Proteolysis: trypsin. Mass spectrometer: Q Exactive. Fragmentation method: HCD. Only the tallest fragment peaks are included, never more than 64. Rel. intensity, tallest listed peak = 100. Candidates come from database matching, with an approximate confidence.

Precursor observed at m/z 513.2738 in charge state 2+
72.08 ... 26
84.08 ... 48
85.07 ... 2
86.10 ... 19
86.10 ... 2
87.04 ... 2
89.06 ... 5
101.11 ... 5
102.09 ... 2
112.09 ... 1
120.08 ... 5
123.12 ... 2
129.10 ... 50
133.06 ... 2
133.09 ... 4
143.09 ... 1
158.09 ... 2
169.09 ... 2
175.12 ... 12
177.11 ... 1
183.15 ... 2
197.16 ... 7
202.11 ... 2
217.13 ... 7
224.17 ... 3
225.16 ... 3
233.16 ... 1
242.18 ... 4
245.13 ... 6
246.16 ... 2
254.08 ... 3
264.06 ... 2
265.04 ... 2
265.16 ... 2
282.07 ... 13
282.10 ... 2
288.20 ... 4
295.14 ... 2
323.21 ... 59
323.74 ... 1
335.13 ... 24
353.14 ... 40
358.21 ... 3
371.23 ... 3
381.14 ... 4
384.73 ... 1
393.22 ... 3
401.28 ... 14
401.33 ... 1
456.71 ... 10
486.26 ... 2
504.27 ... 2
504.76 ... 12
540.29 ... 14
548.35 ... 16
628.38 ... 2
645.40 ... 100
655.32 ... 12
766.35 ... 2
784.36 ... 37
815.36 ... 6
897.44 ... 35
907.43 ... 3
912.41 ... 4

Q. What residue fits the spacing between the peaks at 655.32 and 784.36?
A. The gap is 129.04, which matches glutamate (E), residue mass 129.04.

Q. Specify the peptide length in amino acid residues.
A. It has 8 residues.

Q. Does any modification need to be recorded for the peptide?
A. Yes, it has oxidation on M4.

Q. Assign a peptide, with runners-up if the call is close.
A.
1. KLEM[+15.9949]YGIR, very high

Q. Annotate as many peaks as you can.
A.
m/z 84.08: Imm-K-NH3
m/z 86.10: Imm-L/I
m/z 101.11: a1
m/z 112.09: Imm-R-NH3
m/z 158.09: y1-NH3
m/z 175.12: y1
m/z 224.17: b2-H2O
m/z 225.16: b2-NH3
m/z 242.18: b2
m/z 288.20: y2
m/z 371.23: b3
m/z 504.27: parent-H2O++
m/z 504.76: parent-NH3++
m/z 655.32: y5
m/z 766.35: y6-H2O
m/z 784.36: y6
m/z 897.44: y7

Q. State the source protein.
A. FERM, ARHGEF and pleckstrin domain-containing protein 2 (FARP2, O94887), residues 225 to 232.